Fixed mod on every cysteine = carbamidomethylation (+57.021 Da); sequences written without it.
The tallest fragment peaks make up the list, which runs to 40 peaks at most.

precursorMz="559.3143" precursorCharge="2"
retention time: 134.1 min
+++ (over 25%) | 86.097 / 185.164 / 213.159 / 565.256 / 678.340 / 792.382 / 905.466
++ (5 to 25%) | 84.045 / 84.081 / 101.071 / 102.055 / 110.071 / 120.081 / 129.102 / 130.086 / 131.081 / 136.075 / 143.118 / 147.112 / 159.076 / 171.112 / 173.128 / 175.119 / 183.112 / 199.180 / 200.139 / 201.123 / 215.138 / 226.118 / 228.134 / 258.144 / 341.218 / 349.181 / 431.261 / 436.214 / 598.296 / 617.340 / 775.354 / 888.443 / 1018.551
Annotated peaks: 175.119 y1 +R, 349.181 y3 +SS, 436.214 y4 +S, 565.256 y5 +E, 678.340 y6 +L, 792.382 y7 +N, 905.466 y8 +L, 1018.551 y9 +L, 213.159 b2 +VL, 775.354 y7-NH3, 888.443 y8-NH3, 185.164 a2, 200.139 int(LN-CO), 228.134 int(LN), 341.218 int(LLN), 84.045 immonium E-H2O, 86.097 immonium L/I, 102.055 immonium E
Plausible peptides:
1. VLLNLESSSR (prob. 99%)
PTMs: none; Theoretical neutral mass: 1116.6139 Da; Share of listed intensity explained: 72%; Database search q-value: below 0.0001; Source protein: DNA helicase (atrx, A0A8M9QKH6); Protein positions: 274-283; Species: Danio rerio; Neutral mass: 1116.614 Da

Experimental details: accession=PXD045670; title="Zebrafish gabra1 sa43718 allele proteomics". Species sampled: Danio rerio. Sample conditions: material: whole brain homogenate. The enzyme used for digestion was trypsin. Instrument of acquisition: Q Exactive.